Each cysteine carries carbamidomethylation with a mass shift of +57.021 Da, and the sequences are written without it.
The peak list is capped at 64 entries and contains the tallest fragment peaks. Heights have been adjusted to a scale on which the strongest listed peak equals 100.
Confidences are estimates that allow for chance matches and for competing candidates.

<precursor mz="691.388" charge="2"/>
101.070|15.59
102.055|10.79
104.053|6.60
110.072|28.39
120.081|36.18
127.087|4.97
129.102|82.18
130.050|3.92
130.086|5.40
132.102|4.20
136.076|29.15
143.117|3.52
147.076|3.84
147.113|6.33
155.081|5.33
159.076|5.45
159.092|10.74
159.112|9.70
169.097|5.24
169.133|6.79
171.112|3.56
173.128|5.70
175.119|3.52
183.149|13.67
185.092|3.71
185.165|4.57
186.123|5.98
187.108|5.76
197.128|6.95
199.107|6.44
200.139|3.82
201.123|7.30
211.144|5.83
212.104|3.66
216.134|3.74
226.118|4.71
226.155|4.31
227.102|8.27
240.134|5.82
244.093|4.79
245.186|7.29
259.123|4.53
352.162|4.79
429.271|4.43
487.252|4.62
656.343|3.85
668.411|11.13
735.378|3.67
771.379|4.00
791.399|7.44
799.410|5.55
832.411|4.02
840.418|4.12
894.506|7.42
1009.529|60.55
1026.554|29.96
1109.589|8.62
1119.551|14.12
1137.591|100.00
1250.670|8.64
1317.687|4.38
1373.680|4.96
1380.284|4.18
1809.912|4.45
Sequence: PILRSTPEDQIL (high)
Mods: none | Elemental formula: C61H104N16O20 | Calculated monoisotopic mass: 1380.7613 Da | Matched intensity: 36% | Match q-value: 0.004 | From protein: Malectin (Mlec, Q6ZQI3) | Position in protein: 86-97 | Neutral mass: 1380.761 Da | Stretches of unproven order: P1-I2, L3-T6, P7-E8
Ions assigned: 132.102: y1, 245.186: y2, 211.144: b2, 668.411: b6, 894.506: b8, 1009.529: b9, 1137.591: b10, 1250.670: b11, 183.149: a2, 1109.589: a10, 101.070: Imm-Q, 102.055: Imm-E

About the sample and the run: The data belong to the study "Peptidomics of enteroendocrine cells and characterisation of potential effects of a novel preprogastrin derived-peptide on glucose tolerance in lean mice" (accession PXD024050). Derived from Mus musculus. No protease was added before measurement. For these measurements the instrument was Q Exactive.